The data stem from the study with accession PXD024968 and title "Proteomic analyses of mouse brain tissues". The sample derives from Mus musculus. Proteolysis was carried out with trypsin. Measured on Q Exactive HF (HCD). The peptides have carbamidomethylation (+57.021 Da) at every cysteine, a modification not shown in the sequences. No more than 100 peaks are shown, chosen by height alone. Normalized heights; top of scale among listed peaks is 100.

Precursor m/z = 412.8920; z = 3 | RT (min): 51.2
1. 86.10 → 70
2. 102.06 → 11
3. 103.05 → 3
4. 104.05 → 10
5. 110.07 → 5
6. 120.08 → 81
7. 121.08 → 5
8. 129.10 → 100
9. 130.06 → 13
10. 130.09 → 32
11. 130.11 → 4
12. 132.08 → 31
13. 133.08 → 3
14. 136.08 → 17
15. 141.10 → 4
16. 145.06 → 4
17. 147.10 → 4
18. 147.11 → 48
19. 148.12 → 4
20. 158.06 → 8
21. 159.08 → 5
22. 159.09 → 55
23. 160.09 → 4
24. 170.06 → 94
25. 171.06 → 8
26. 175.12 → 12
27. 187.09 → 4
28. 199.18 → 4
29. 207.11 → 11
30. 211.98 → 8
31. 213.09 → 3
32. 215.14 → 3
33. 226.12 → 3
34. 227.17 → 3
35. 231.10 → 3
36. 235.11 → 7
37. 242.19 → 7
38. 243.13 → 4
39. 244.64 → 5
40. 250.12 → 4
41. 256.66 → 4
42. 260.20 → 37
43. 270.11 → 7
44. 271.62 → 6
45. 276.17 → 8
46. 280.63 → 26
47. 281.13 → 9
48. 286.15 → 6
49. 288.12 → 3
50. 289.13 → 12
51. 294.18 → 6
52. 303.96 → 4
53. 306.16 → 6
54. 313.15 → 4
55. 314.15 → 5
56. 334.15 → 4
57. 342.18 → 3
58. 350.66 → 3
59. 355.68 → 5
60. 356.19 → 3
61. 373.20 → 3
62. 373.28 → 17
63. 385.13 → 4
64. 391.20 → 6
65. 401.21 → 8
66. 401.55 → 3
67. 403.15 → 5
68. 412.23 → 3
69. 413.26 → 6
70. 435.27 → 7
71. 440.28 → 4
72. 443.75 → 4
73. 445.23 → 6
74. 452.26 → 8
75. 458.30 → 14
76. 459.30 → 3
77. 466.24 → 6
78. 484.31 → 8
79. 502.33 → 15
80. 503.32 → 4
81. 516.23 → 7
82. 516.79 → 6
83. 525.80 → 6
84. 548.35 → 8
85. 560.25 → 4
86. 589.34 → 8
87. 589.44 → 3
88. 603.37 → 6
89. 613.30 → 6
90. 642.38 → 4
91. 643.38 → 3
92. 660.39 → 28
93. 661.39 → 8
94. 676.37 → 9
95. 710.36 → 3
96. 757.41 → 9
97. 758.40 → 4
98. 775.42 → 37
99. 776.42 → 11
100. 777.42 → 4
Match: WFKN[+0.9840]GTEILK
Confidence: 99%
Close rivals: none
Mods: deamidation on N4
Formula: C59H89N13O16
Precursor mass error: -0.7 ppm
Share of listed intensity explained: 64%
Protein: Titin (Ttn, A2ASS6)
Residues: 14106-14115
Organism: Mus musculus
Neutral mass: 1235.654 Da
Peak identities:
y1: 147.11
y2: 260.20
y3: 373.28
y4: 502.33
y5: 603.37
y6: 660.39
y7: 775.42
y8 2+: 452.26
y9 2+: 525.80
b2: 334.15
y1-H2O: 129.10
y1-NH3: 130.09
y2-H2O: 242.19
y4-H2O: 484.31
y6-H2O: 642.38
y7-H2O: 757.41
y8-NH3 2+: 443.75
y9-H2O 2+: 516.79
b3-NH3: 445.23
b4-NH3: 560.25
b4-NH3 2+: 280.63
a2: 306.16
internal GT: 159.08
internal IL-CO: 199.18
internal TE-H2O: 213.09
internal EI-CO: 215.14
internal IL: 227.17
internal TE: 231.10
internal EI: 243.13
internal GTE-H2O: 270.11
internal FK: 276.17
internal GTE: 288.12
internal FKN[+0.9840]: 391.20
internal GTEI: 401.21
internal N[+0.9840]GTE: 403.15
immonium L/I: 86.10
immonium E: 102.06
immonium F: 120.08
immonium W: 159.09
immonium F iso1: 121.08
y1-H2O iso1: 130.11
y1 iso1: 148.12
immonium W iso1: 160.09
b4-NH3 2+ iso1: 281.13
y6-H2O iso1: 643.38
y6 iso1: 661.39
y7 iso1: 776.42
y7 iso2: 777.42